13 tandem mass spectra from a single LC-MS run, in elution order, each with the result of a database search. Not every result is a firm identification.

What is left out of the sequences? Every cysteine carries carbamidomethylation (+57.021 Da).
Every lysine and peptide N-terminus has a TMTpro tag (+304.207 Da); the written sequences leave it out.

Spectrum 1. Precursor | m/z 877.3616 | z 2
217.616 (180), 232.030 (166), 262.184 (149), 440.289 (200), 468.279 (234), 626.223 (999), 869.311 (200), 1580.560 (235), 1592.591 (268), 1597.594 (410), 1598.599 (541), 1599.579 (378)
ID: YCQEQDMCCR (probable, 90%)
Error: +4.2 ppm
Taxon: Mus musculus
Fragment matches:
217.616 180 none
232.030 166 none
262.184 149 none
440.289 200 a1
468.279 234 b1
626.223 999 y4
869.311 200 y6
1580.560 235 none
1592.591 268 none
1597.594 410 none
1598.599 541 none
1599.579 378 none

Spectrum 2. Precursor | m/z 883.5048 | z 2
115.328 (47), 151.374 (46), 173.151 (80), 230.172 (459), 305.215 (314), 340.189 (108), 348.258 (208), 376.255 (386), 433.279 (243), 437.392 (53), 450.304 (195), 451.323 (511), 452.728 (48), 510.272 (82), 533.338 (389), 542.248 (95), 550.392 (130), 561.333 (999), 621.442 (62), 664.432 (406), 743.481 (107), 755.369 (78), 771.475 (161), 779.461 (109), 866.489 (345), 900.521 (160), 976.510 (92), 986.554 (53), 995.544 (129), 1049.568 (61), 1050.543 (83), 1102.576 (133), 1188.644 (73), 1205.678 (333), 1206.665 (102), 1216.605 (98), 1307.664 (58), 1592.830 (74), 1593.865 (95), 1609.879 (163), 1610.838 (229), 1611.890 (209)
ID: AGQPLESDNVK (confident, 99%)
Error: +4.7 ppm
Taxon: Mus musculus
Fragment matches:
115.328 47 none
151.374 46 none
173.151 80 none
230.172 459 none
305.215 314 intact tag
340.189 108 int(PLE)
348.258 208 a1
376.255 386 b1
433.279 243 b2
437.392 53 none
450.304 195 none
451.323 511 y1
452.728 48 none
510.272 82 none
533.338 389 a3
542.248 95 int(PLESD)
550.392 130 y2
561.333 999 b3
621.442 62 none
664.432 406 y3
743.481 107 a5
755.369 78 none
771.475 161 b5
779.461 109 y4
866.489 345 y5
900.521 160 b6
976.510 92 none
986.554 53 none
995.544 129 y6
1049.568 61 none
1050.543 83 none
1102.576 133 b8
1188.644 73 y8-NH3
1205.678 333 y8
1206.665 102 none
1216.605 98 b9
1307.664 58 none
1592.830 74 none
1593.865 95 none
1609.879 163 none
1610.838 229 none
1611.890 209 none

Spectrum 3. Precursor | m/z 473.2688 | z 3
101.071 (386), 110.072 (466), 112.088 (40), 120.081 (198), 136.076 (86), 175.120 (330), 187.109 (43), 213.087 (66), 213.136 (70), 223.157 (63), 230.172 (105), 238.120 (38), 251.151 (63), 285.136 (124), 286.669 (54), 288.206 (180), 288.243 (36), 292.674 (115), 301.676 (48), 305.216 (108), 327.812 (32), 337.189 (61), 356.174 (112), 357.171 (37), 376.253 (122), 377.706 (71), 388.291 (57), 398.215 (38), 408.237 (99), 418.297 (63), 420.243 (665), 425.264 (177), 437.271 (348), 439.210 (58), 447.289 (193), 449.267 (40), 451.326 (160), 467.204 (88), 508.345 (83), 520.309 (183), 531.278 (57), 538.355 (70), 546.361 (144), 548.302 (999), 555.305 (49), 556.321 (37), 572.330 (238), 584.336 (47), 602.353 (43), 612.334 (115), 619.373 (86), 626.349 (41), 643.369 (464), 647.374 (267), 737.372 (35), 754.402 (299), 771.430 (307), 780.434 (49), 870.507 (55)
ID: DQVQAFHLR (confident, 99%)
Error: +3.3 ppm
Taxon: Mus musculus
Fragment matches:
101.071 386 Q immonium
110.072 466 H immonium
112.088 40 R-NH3 immonium
120.081 198 F immonium
136.076 86 none
175.120 330 y1
187.109 43 none
213.087 66 none
213.136 70 y3++
223.157 63 int(HL-CO)
230.172 105 none
238.120 38 none
251.151 63 int(HL)
285.136 124 int(FH)
286.669 54 y4++
288.206 180 y2
288.243 36 none
292.674 115 none
301.676 48 none
305.216 108 intact tag
327.812 32 none
337.189 61 none
356.174 112 int(AFH)
357.171 37 none
376.253 122 none
377.706 71 y6-NH3++
388.291 57 none
398.215 38 none
408.237 99 y3-NH3
418.297 63 none
420.243 665 b1
425.264 177 y3
437.271 348 none
439.210 58 none
447.289 193 none
449.267 40 none
451.326 160 none
467.204 88 none
508.345 83 none
520.309 183 a2
531.278 57 b2-NH3
538.355 70 none
546.361 144 none
548.302 999 b2
555.305 49 y4-NH3
556.321 37 none
572.330 238 y4
584.336 47 none
602.353 43 none
612.334 115 none
619.373 86 a3
626.349 41 y5-NH3
643.369 464 y5
647.374 267 b3
737.372 35 none
754.402 299 y6-NH3
771.430 307 y6
780.434 49 none
870.507 55 y7

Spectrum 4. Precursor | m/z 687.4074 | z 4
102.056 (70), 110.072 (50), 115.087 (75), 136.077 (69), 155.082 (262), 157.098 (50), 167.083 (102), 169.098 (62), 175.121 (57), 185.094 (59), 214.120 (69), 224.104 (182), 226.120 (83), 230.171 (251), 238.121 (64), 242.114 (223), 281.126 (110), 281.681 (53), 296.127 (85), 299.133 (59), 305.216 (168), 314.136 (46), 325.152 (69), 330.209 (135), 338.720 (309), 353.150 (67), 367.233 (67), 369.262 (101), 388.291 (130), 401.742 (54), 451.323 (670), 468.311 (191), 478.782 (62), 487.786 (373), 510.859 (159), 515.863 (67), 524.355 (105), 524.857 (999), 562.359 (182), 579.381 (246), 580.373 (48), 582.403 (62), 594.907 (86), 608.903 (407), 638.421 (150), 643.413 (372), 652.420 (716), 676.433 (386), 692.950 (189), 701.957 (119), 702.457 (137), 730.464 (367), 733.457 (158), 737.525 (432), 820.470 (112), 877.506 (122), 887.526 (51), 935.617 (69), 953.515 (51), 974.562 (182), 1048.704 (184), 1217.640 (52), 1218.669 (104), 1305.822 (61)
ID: KPTLPASVGPSEPGSGPQK (confident, 99%)
Error: +5.8 ppm
Taxon: Mus musculus
Fragment matches:
102.056 70 E immonium
110.072 50 none
115.087 75 none
136.077 69 none
155.082 262 int(GP)
157.098 50 int(VG)
167.083 102 int(PS-H2O)
169.098 62 int(PA)
175.121 57 none
185.094 59 int(PS)
214.120 69 none
224.104 182 int(GPS-H2O)
226.120 83 int(PQ)
230.171 251 none
238.121 64 none
242.114 223 int(GPS)
281.126 110 none
281.681 53 y2-NH3++
296.127 85 int(PSE-H2O)
299.133 59 none
305.216 168 intact tag
314.136 46 int(PSE)
325.152 69 none
330.209 135 y3-NH3++
338.720 309 y3++
353.150 67 none
367.233 67 y4++
369.262 101 b1++
388.291 130 none
401.742 54 y5-H2O++
451.323 670 y1
468.311 191 b3++
478.782 62 y7-H2O++
487.786 373 y7++
510.859 159 none
515.863 67 none
524.355 105 none
524.857 999 b4++
562.359 182 y2-NH3
579.381 246 y2
580.373 48 none
582.403 62 none
594.907 86 none
608.903 407 b6++
638.421 150 none
643.413 372 b7-H2O++
652.420 716 b7++
676.433 386 y3
692.950 189 b8-H2O++
701.957 119 b8++
702.457 137 b8++ isotope
730.464 367 b9++
733.457 158 y4
737.525 432 b1
820.470 112 none
877.506 122 y6
887.526 51 none
935.617 69 b3
953.515 51 none
974.562 182 y7
1048.704 184 b4
1217.640 52 none
1218.669 104 none
1305.822 61 none

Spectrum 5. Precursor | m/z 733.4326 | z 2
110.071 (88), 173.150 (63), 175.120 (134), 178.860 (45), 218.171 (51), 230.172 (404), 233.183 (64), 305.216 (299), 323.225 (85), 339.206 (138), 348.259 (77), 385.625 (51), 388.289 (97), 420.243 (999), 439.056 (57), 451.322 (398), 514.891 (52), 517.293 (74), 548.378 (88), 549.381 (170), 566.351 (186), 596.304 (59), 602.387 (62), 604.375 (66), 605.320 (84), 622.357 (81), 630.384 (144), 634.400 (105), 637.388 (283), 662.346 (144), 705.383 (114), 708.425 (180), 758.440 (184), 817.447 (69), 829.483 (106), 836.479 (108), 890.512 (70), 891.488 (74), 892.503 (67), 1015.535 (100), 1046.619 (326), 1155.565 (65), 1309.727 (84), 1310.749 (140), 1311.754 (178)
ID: DPLQAADK (confident, 99%)
Error: +5.0 ppm
Taxon: Mus musculus
Fragment matches:
110.071 88 none
173.150 63 none
175.120 134 none
178.860 45 none
218.171 51 none
230.172 404 none
233.183 64 none
305.216 299 intact tag
323.225 85 none
339.206 138 int(PLQ)
348.259 77 none
385.625 51 none
388.289 97 none
420.243 999 b1
439.056 57 none
451.322 398 y1
514.891 52 none
517.293 74 b2
548.378 88 none
549.381 170 none
566.351 186 y2
596.304 59 int(PLQAAD)
602.387 62 a3
604.375 66 none
605.320 84 none
622.357 81 none
630.384 144 b3
634.400 105 none
637.388 283 y3
662.346 144 none
705.383 114 none
708.425 180 y4
758.440 184 b4
817.447 69 none
829.483 106 b5
836.479 108 y5
890.512 70 none
891.488 74 none
892.503 67 none
1015.535 100 b7
1046.619 326 y7
1155.565 65 none
1309.727 84 none
1310.749 140 none
1311.754 178 none

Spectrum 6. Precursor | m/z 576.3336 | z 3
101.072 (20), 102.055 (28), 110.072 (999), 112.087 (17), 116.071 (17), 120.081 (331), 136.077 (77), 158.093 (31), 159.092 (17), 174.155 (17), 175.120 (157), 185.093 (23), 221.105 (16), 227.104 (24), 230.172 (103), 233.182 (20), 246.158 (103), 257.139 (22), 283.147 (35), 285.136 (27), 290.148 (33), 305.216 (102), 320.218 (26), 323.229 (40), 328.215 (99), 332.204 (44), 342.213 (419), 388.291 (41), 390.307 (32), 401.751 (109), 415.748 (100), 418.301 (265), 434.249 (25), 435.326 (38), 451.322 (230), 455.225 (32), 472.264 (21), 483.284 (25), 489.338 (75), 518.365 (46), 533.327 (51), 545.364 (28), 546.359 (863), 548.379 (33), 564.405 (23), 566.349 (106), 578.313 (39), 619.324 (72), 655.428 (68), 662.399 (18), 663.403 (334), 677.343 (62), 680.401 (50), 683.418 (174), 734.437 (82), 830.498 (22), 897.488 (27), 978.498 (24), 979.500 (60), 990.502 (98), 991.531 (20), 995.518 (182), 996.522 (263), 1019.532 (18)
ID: LQHFYAPDK (confident, 99%)
Error: +5.2 ppm
Taxon: Mus musculus
Fragment matches:
101.072 20 Q immonium
102.055 28 none
110.072 999 H immonium
112.087 17 none
116.071 17 none
120.081 331 F immonium
136.077 77 Y immonium
158.093 31 none
159.092 17 none
174.155 17 none
175.120 157 none
185.093 23 none
221.105 16 none
227.104 24 none
230.172 103 none
233.182 20 none
246.158 103 none
257.139 22 int(HF-CO)
283.147 35 none
285.136 27 int(HF)
290.148 33 none
305.216 102 intact tag
320.218 26 none
323.229 40 none
328.215 99 none
332.204 44 y3++
342.213 419 b3++
388.291 41 none
390.307 32 a1
401.751 109 none
415.748 100 b4++
418.301 265 b1
434.249 25 none
435.326 38 none
451.322 230 y1
455.225 32 none
472.264 21 none
483.284 25 none
489.338 75 none
518.365 46 a2
533.327 51 none
545.364 28 none
546.359 863 b2
548.379 33 none
564.405 23 none
566.349 106 y2
578.313 39 none
619.324 72 none
655.428 68 a3
662.399 18 none
663.403 334 y3
677.343 62 none
680.401 50 none
683.418 174 b3
734.437 82 y4
830.498 22 none
897.488 27 none
978.498 24 none
979.500 60 none
990.502 98 none
991.531 20 none
995.518 182 none
996.522 263 none
1019.532 18 none

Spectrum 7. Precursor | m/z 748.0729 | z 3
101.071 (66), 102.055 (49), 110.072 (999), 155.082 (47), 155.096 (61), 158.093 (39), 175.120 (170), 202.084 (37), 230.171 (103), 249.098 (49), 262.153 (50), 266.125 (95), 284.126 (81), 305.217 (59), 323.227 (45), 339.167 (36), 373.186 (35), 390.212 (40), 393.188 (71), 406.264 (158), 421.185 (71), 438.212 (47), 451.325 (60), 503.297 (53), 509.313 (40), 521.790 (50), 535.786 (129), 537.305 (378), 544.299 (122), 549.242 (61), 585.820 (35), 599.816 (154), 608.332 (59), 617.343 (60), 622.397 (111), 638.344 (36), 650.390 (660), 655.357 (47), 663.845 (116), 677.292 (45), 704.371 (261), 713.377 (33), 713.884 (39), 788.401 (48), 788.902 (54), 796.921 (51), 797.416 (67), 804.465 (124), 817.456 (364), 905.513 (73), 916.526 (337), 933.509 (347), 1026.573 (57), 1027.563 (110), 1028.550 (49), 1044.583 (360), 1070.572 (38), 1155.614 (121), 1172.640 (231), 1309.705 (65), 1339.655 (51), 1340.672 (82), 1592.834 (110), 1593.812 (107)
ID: TMLPGEHQQVLSNLQSR (confident, 99%)
Error: +4.8 ppm
Taxon: Mus musculus
Fragment matches:
101.071 66 Q immonium
102.055 49 E immonium
110.072 999 H immonium
155.082 47 int(PG)
155.096 61 none
158.093 39 y1-NH3
175.120 170 y1
202.084 37 int(SN)
230.171 103 none
249.098 49 none
262.153 50 y2
266.125 95 int(HQ)
284.126 81 int(PGE)
305.217 59 intact tag
323.227 45 none
339.167 36 none
373.186 35 y3-NH3
390.212 40 y3
393.188 71 none
406.264 158 b1
421.185 71 int(PGEH)
438.212 47 none
451.325 60 none
503.297 53 y4
509.313 40 a2
521.790 50 none
535.786 129 b7++
537.305 378 b2
544.299 122 none
549.242 61 int(PGEHQ)
585.820 35 none
599.816 154 b8++
608.332 59 none
617.343 60 y5
622.397 111 a3
638.344 36 none
650.390 660 b3
655.357 47 y11++
663.845 116 b9++
677.292 45 none
704.371 261 y6
713.377 33 b10++
713.884 39 b10++ isotope
788.401 48 y14-NH3++
788.902 54 y14-NH3++ isotope
796.921 51 y14++
797.416 67 y14++ isotope
804.465 124 b5
817.456 364 y7
905.513 73 a6
916.526 337 y8
933.509 347 b6
1026.573 57 y9-H2O
1027.563 110 y9-NH3
1028.550 49 none
1044.583 360 y9
1070.572 38 b7
1155.614 121 y10-NH3
1172.640 231 y10
1309.705 65 y11
1339.655 51 none
1340.672 82 none
1592.834 110 y14
1593.812 107 none

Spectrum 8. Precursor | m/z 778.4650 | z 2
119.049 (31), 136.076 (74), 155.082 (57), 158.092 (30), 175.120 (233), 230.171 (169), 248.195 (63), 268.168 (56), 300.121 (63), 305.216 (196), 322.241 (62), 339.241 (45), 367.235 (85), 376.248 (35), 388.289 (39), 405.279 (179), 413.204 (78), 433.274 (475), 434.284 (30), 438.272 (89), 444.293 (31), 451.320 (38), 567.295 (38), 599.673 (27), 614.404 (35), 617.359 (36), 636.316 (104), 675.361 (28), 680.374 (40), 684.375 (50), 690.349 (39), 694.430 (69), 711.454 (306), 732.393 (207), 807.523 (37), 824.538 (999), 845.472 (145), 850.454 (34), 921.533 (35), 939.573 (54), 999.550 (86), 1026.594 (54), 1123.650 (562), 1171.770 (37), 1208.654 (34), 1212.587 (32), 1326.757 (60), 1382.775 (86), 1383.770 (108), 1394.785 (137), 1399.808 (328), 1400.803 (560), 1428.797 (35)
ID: QPSDLPGIVAVR (confident, 99%)
Error: +6.4 ppm
Taxon: Mus musculus
Fragment matches:
119.049 31 none
136.076 74 none
155.082 57 int(PG)
158.092 30 y1-NH3
175.120 233 y1
230.171 169 none
248.195 63 none
268.168 56 int(LPG)
300.121 63 int(PSD)
305.216 196 intact tag
322.241 62 none
339.241 45 none
367.235 85 int(PGIV)
376.248 35 none
388.289 39 none
405.279 179 a1
413.204 78 int(PSDL)
433.274 475 b1
434.284 30 none
438.272 89 int(PGIVA)
444.293 31 y4
451.320 38 none
567.295 38 none
599.673 27 none
614.404 35 y6
617.359 36 b3
636.316 104 none
675.361 28 none
680.374 40 none
684.375 50 none
690.349 39 none
694.430 69 y7-NH3
711.454 306 y7
732.393 207 b4
807.523 37 none
824.538 999 y8
845.472 145 b5
850.454 34 none
921.533 35 none
939.573 54 y9
999.550 86 b7
1026.594 54 y10
1123.650 562 y11
1171.770 37 none
1208.654 34 none
1212.587 32 none
1326.757 60 none
1382.775 86 none
1383.770 108 none
1394.785 137 none
1399.808 328 none
1400.803 560 none
1428.797 35 none

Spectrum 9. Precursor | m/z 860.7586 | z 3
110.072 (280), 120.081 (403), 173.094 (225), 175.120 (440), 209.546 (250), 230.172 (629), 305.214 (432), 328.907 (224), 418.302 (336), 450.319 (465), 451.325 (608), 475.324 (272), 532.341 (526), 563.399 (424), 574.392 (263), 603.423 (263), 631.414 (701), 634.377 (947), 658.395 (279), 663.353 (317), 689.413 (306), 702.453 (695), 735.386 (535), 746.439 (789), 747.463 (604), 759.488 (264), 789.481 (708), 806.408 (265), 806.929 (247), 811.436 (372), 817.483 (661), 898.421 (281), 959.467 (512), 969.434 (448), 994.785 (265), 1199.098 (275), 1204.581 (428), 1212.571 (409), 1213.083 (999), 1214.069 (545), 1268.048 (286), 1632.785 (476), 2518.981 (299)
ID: GWDREPPAAANAAASLFECSR (likely, 80%)
Fragment matches:
110.072 280 none
120.081 403 F immonium
173.094 225 none
175.120 440 y1
209.546 250 none
230.172 629 none
305.214 432 intact tag
328.907 224 none
418.302 336 none
450.319 465 none
451.325 608 none
475.324 272 none
532.341 526 none
563.399 424 none
574.392 263 none
603.423 263 none
631.414 701 none
634.377 947 none
658.395 279 none
663.353 317 b3
689.413 306 none
702.453 695 none
735.386 535 b11++
746.439 789 none
747.463 604 none
759.488 264 none
789.481 708 none
806.408 265 b13++
806.929 247 none
811.436 372 none
817.483 661 none
898.421 281 y7
959.467 512 y18++
969.434 448 y8
994.785 265 none
1199.098 275 none
1204.581 428 none
1212.571 409 none
1213.083 999 none
1214.069 545 none
1268.048 286 none
1632.785 476 y16
2518.981 299 none

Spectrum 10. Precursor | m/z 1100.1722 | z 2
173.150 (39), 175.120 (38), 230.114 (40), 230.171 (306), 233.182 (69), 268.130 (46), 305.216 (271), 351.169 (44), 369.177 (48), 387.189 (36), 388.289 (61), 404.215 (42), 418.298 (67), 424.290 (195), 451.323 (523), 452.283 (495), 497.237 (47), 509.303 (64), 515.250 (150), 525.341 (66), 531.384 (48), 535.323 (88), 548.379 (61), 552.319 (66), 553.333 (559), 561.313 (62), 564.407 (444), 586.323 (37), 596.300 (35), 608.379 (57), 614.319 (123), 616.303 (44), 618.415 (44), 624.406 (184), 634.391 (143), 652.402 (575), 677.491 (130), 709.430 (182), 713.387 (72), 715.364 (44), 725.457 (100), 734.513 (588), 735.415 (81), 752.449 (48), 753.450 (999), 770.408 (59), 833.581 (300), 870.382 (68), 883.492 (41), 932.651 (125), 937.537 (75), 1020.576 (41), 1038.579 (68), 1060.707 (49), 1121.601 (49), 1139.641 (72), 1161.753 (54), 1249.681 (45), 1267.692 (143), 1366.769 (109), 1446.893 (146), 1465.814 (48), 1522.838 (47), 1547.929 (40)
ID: FTVTPSTTQVVGILK (confident, 99%)
Error: +5.8 ppm
Taxon: Mus musculus
Fragment matches:
173.150 39 none
175.120 38 none
230.114 40 int(TQ)
230.171 306 none
233.182 69 none
268.130 46 none
305.216 271 intact tag
351.169 44 none
369.177 48 none
387.189 36 int(TPST)
388.289 61 none
404.215 42 none
418.298 67 none
424.290 195 a1
451.323 523 y1
452.283 495 b1
497.237 47 none
509.303 64 none
515.250 150 int(PSTTQ)
525.341 66 a2
531.384 48 none
535.323 88 b2-H2O
548.379 61 none
552.319 66 none
553.333 559 b2
561.313 62 none
564.407 444 y2
586.323 37 none
596.300 35 none
608.379 57 none
614.319 123 int(PSTTQV)
616.303 44 none
618.415 44 none
624.406 184 a3
634.391 143 b3-H2O
652.402 575 b3
677.491 130 y3
709.430 182 none
713.387 72 none
715.364 44 none
725.457 100 a4
734.513 588 y4
735.415 81 none
752.449 48 none
753.450 999 b4
770.408 59 none
833.581 300 y5
870.382 68 none
883.492 41 none
932.651 125 y6
937.537 75 b6
1020.576 41 b7-H2O
1038.579 68 b7
1060.707 49 y7
1121.601 49 none
1139.641 72 b8
1161.753 54 y8
1249.681 45 b9-H2O
1267.692 143 b9
1366.769 109 b10
1446.893 146 y11
1465.814 48 none
1522.838 47 b12
1547.929 40 y12

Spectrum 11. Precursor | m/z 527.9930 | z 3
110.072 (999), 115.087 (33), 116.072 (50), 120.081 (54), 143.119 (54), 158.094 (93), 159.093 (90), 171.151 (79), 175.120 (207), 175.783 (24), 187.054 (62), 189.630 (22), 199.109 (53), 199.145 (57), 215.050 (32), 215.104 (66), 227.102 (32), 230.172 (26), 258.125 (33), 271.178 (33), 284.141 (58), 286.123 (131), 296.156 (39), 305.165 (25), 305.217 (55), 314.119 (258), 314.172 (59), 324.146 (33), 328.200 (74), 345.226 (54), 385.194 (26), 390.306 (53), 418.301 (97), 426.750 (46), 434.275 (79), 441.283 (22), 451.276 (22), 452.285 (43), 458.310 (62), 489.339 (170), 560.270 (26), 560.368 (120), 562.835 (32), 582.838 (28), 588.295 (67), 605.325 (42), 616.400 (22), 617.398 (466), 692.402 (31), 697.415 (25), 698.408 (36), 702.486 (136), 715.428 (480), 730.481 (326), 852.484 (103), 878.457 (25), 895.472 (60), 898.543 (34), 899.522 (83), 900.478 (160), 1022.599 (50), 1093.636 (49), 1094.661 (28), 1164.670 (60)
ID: LAAGLHWALGLR (confident, 99%)
Error: +6.1 ppm
Taxon: Mus musculus
Fragment matches:
110.072 999 H immonium
115.087 33 none
116.072 50 none
120.081 54 none
143.119 54 none
158.094 93 y1-NH3
159.093 90 W immonium
171.151 79 none
175.120 207 y1
175.783 24 none
187.054 62 none
189.630 22 none
199.109 53 none
199.145 57 none
215.050 32 none
215.104 66 none
227.102 32 none
230.172 26 none
258.125 33 int(WA)
271.178 33 y2-NH3
284.141 58 none
286.123 131 none
296.156 39 none
305.165 25 none
305.217 55 intact tag
314.119 258 none
314.172 59 none
324.146 33 int(HW)
328.200 74 y3-NH3
345.226 54 y3
385.194 26 none
390.306 53 a1
418.301 97 b1
426.750 46 y7++
434.275 79 b6++
441.283 22 y4-NH3
451.276 22 none
452.285 43 none
458.310 62 y4
489.339 170 b2
560.270 26 none
560.368 120 none
562.835 32 b8++
582.838 28 y11++
588.295 67 none
605.325 42 none
616.400 22 none
617.398 466 b4
692.402 31 none
697.415 25 none
698.408 36 y6-NH3
702.486 136 a5
715.428 480 y6
730.481 326 b5
852.484 103 y7
878.457 25 none
895.472 60 none
898.543 34 none
899.522 83 none
900.478 160 none
1022.599 50 y9
1093.636 49 y10
1094.661 28 none
1164.670 60 y11

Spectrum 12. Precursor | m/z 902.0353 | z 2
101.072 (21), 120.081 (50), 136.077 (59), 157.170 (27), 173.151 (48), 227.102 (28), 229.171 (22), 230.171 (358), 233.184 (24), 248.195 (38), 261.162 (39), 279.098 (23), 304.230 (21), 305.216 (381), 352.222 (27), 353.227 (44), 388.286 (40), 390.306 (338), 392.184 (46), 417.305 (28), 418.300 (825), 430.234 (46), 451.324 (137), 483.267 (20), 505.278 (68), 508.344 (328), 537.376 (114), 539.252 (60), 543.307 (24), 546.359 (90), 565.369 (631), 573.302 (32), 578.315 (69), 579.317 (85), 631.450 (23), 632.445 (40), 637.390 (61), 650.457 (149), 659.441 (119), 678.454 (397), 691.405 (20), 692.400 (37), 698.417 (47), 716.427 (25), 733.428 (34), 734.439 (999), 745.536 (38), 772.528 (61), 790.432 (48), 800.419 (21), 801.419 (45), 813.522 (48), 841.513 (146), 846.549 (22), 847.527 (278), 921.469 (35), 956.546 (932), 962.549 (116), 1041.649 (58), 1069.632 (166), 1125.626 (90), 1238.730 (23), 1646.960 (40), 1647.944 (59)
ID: LFLYDLPEGK (confident, 99%)
Error: +4.7 ppm
Taxon: Mus musculus
Fragment matches:
101.072 21 none
120.081 50 F immonium
136.077 59 Y immonium
157.170 27 none
173.151 48 none
227.102 28 int(PE)
229.171 22 none
230.171 358 none
233.184 24 none
248.195 38 none
261.162 39 int(FL)
279.098 23 int(YD)
304.230 21 none
305.216 381 intact tag
352.222 27 none
353.227 44 none
388.286 40 none
390.306 338 a1
392.184 46 int(LYD)
417.305 28 none
418.300 825 b1
430.234 46 none
451.324 137 y1
483.267 20 none
505.278 68 none
508.344 328 y2
537.376 114 a2
539.252 60 int(FLYD)
543.307 24 none
546.359 90 none
565.369 631 b2
573.302 32 none
578.315 69 none
579.317 85 none
631.450 23 none
632.445 40 none
637.390 61 y3
650.457 149 a3
659.441 119 none
678.454 397 b3
691.405 20 none
692.400 37 none
698.417 47 none
716.427 25 y4-H2O
733.428 34 none
734.439 999 y4
745.536 38 none
772.528 61 none
790.432 48 none
800.419 21 none
801.419 45 none
813.522 48 a4
841.513 146 b4
846.549 22 none
847.527 278 y5
921.469 35 none
956.546 932 b5
962.549 116 y6
1041.649 58 none
1069.632 166 b6
1125.626 90 y7
1238.730 23 none
1646.960 40 none
1647.944 59 none

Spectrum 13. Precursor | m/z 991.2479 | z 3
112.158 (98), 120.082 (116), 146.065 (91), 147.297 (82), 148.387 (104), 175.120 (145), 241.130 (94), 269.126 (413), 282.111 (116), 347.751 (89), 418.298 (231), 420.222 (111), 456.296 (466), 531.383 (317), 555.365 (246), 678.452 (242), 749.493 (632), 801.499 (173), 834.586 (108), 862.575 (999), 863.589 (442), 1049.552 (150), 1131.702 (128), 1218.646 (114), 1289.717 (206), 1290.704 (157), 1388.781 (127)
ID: IIFALPGNPVSAVVTCNLFVVPALR (probable, 90%)
Error: +5.6 ppm
Taxon: Mus musculus
Fragment matches:
112.158 98 none
120.082 116 F immonium
146.065 91 none
147.297 82 none
148.387 104 none
175.120 145 y1
241.130 94 none
269.126 413 int(PGN)
282.111 116 none
347.751 89 none
418.298 231 b1
420.222 111 none
456.296 466 y4
531.383 317 b2
555.365 246 y5
678.452 242 b3
749.493 632 b4
801.499 173 y7
834.586 108 a5
862.575 999 b5
863.589 442 none
1049.552 150 none
1131.702 128 none
1218.646 114 none
1289.717 206 y11
1290.704 157 none
1388.781 127 y12

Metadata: organism=Mus musculus. Conditions of this sample: material: medial prefrontal cortex. Protein digestion was performed with trypsin. What were the spectra measured on? Orbitrap Fusion Lumos.